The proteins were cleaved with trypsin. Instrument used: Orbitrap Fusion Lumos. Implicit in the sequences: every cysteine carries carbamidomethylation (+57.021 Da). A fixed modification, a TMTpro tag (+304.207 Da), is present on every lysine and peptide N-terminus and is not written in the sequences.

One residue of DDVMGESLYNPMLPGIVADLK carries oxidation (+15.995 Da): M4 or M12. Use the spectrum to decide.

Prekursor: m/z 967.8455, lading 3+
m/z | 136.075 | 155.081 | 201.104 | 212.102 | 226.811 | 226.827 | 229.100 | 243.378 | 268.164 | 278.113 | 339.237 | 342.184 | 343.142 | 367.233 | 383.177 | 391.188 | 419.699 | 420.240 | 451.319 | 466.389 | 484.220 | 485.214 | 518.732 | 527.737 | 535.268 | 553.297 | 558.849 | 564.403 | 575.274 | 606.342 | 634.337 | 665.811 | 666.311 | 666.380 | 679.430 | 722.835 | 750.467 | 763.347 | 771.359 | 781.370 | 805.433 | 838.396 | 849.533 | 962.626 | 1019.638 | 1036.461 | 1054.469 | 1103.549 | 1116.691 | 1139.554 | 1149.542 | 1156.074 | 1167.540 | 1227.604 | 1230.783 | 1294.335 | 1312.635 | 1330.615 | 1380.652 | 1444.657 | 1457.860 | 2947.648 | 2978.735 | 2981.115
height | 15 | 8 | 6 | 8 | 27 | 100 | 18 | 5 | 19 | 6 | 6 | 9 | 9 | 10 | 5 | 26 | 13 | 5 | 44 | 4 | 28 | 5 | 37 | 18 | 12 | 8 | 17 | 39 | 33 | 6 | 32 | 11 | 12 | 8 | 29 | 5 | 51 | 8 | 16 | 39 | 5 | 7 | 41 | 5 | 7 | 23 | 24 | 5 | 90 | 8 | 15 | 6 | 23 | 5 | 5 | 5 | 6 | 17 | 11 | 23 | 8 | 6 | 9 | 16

The observation of b4 at 781.370, b7 at 1054.469 and b10 at 1444.657 is consistent with M4 and inconsistent with M12. M4 carries the modification: DDVM(ox)GESLYNPMLPGIVADLK.

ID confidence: firm
Marked peaks:
| m/z | ion |
|---|---|
| 451.319 | y1 |
| 564.403 | y2 |
| 679.430 | y3 |
| 750.467 | y4 |
| 849.533 | y5 |
| 962.626 | y6 |
| 1019.638 | y7 |
| 1116.691 | y8 |
| 558.849 | y8++ |
| 1457.860 | y11 |
| 420.240 | b1 |
| 535.268 | b2 |
| 634.337 | b3 |
| 781.370 | b4 |
| 838.396 | b5 |
| 1054.469 | b7 |
| 1167.540 | b8 |
| 1330.615 | b9 |
| 1444.657 | b10 |
| 1036.461 | b7-H2O |
| 1103.549 | b8-CH4SO |
| 1149.542 | b8-H2O |
| 1380.652 | b10-CH4SO |
| 606.342 | a3 |
| 1139.554 | a8 |
| 155.081 | int(PG) |
| 201.104 | int(PM-CO) |
| 212.102 | int(NP) |
| 229.100 | int(PM) |
| 268.164 | int(LPG) |
| 278.113 | int(YN) |
| 342.184 | int(PML) |
| 343.142 | int(NPM) |
| 367.233 | int(PGIV) |
| 553.297 | int(PGIVAD) |
| 136.075 | Y immonium |